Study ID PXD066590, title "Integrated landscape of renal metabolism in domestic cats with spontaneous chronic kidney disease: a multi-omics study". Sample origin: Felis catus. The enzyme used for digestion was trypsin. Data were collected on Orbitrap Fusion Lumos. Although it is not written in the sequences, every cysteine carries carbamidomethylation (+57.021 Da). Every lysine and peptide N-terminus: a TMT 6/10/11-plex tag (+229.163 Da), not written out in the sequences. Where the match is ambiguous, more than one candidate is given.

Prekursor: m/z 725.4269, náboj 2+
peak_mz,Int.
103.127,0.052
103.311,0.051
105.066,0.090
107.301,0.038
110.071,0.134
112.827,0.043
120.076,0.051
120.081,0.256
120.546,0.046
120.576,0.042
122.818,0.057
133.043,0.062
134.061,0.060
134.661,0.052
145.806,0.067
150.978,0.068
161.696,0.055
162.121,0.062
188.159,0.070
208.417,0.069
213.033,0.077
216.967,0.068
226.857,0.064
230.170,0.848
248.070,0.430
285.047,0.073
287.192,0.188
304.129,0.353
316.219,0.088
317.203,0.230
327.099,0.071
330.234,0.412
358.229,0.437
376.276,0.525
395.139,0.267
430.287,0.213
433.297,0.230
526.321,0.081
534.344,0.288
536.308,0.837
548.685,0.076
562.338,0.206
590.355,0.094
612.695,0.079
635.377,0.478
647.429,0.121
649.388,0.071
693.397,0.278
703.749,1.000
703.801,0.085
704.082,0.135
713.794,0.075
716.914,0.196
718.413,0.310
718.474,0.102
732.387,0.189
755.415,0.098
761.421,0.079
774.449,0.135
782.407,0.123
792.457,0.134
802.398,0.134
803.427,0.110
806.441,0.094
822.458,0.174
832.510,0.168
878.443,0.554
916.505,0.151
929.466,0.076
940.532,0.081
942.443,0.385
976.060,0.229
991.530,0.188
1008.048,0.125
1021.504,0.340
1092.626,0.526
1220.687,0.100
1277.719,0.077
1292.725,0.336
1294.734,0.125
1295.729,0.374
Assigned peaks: 376.276 y1+ | 433.297 y2+ | 534.344 y3+ | 647.429 y4+ | 832.510 y6+ | 1092.626 y8+ | 287.192 b1+ | 358.229 b2+ | 732.387 b5+ | 803.427 b6+ | 916.505 b7+ | 330.234 a2+ | 716.914 precursor-NH3++ | 230.170 cleaved tag
Putative peptide: GAPYNALTGK
Match probability: 0.99
Modified residues: only the fixed ones
Calculated mass: 1448.8393 Da
Cleavages seen: 8 of 9
Protein: Cytochrome b5 heme-binding domain-containing protein (NENF, A0ABI7W6Z4)
Organism: Felis catus
Neutral mass: 1448.839 Da
Residues whose order the peaks leave open: P3-Y4